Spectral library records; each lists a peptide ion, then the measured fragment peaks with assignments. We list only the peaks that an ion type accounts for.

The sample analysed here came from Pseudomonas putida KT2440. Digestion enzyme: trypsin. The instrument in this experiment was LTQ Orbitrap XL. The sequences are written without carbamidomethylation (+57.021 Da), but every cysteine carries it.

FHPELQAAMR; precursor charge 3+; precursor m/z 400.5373
  84.045  32 <immonium E-18>
  86.097  100 <immonium L/I>
  101.071  11 <immonium Q>
  110.071  3 <immonium H>
  175.118  17 <y1>
  227.102  5 <int. PE>
  285.134  36 <b2>
  306.157  5 <y2>
  340.186  3 <int. PEL>
  377.194  19 <y3>
  448.232  43 <y4>
  511.229  13 <b4>
  559.264  17 <y5-17>
  624.312  5 <b5>
Confidence: firm